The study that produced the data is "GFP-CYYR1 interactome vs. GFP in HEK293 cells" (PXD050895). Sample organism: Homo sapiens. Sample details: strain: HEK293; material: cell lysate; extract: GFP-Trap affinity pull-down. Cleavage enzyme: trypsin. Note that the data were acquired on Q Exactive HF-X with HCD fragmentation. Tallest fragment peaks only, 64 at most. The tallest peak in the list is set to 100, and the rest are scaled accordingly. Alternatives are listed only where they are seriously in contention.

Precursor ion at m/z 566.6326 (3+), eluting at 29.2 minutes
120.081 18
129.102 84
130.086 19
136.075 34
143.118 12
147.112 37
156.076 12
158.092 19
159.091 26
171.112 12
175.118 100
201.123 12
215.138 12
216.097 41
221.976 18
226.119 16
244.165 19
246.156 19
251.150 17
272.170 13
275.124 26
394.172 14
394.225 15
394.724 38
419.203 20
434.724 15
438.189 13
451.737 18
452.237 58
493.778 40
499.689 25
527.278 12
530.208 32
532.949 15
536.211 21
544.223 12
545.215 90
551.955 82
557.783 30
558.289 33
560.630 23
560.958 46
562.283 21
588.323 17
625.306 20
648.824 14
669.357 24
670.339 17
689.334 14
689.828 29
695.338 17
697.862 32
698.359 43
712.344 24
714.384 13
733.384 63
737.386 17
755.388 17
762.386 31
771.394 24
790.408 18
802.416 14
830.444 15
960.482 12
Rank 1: TNAGPRDRELWVQR
Confidence in the match: high
Modifications: none
Chemical formula: C72H116N26O22
Precursor error: +0.1 ppm
Intensity explained: 35%
Cleavages seen: 8 of 13
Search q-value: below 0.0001
Protein match: Ubiquitin-fold modifier-conjugating enzyme 1 (UFC1, Q9Y3C8)
Protein's organism: Homo sapiens
Observed mass: 1696.876 Da
Stretches of unproven order: A3-D7, E9-L10
Explained peaks: 175.118 y1 | 588.323 y4 | 830.444 y6 | 493.778 y7(2+) | 532.949 y13(3+) | 216.097 b2 | 434.724 b8(2+) | 648.824 b11(2+) | 698.359 b12(2+) | 762.386 b13(2+) | 158.092 y1-NH3 | 669.357 y10-NH3(2+) | 697.862 y11-NH3(2+) | 733.384 y12-NH3(2+) | 790.408 y13-NH3(2+) | 560.630 precursor-H2O(3+) | 560.958 precursor-NH3(3+) | 226.119 AGP internal | 159.091 imm(W)